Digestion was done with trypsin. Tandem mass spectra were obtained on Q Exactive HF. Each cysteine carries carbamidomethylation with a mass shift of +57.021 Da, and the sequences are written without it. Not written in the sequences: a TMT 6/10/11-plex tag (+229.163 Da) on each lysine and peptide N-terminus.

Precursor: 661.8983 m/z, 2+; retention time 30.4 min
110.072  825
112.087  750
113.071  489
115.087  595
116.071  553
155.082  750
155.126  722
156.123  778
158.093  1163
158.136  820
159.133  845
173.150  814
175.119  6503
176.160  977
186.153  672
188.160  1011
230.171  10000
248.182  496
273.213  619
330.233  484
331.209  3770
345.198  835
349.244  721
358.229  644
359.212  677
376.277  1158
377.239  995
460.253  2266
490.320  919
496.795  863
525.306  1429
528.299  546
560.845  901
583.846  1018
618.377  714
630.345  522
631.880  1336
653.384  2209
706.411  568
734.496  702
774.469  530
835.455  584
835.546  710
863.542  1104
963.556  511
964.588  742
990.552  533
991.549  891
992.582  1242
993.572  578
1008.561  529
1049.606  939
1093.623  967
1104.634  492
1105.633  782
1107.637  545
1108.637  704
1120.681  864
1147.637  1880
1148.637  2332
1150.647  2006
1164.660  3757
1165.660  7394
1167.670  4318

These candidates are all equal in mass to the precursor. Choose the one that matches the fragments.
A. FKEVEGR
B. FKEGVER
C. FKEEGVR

The answer is FKEEGVR, option C. Matched ions (b and y): 5 for A, 5 for B and 10 for C.

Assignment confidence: 0.99
Peak labels: 175.119: y(1), 331.209: y(3), 460.253: y(4), 377.239: b(1), 734.496: b(2), 863.542: b(3), 992.582: b(4), 496.795: b(4)++, 1049.606: b(5), 525.306: b(5)++, 158.093: y(1)-NH3, 349.244: a(1), 835.546: a(3), 964.588: a(4), 653.384: prec-NH3++, 112.087: imm(R-NH3), 230.171: cleaved tag